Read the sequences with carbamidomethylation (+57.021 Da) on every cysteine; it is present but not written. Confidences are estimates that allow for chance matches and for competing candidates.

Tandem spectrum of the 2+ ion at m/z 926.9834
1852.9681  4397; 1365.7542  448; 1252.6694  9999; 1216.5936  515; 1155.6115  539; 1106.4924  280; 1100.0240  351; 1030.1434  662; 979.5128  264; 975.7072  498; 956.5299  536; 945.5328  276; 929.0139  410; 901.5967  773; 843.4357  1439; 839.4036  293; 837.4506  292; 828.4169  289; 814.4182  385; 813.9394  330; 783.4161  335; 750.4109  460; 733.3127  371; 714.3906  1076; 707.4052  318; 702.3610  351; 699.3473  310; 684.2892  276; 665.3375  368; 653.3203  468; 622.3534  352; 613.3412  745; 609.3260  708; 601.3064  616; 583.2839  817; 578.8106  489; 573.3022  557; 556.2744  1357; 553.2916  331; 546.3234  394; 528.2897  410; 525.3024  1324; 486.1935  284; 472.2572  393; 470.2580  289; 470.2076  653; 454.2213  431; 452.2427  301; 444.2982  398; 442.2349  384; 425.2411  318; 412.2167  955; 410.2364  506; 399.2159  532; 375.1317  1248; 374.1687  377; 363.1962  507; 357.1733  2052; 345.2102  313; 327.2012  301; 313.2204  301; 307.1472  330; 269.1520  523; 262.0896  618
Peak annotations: 363.1962 (y(3)) | 613.3412 (y(5)) | 714.3906 (y(6)) | 843.4357 (y(7)) | 956.5299 (y(8)) | 1155.6115 (y(10)) | 1252.6694 (y(11)) | 1365.7542 (y(12)) | 357.1733 (b(4)) | 601.3064 (b(6)) | 470.2076 (b(5)-H2O) | 583.2839 (b(6)-H2O) | 1852.9681 (parent)
Assignment: GGLEMLPQALETHLTSR
Certainty: confident, 99%
Monoisotopic mass: 1851.9513 Da; Matched intensity: 50%; Cleavages seen: 9 of 16; Protein: Protoporphyrinogen oxidase (PPOX, P50336); Residues: 231-247; Taxon: Homo sapiens; Order not shown by the fragments: G1-E4, Q8-A9, H13-L14, T15-R17

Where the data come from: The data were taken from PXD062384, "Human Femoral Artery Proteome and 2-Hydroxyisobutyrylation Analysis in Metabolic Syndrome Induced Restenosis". Source organism: Homo sapiens. Proteins were subjected to digestion with trypsin. The mass spectrometer was timsTOF Pro. These are deconvoluted peaks, so an ion of higher charge, the precursor included, can appear at its 1+ m/z.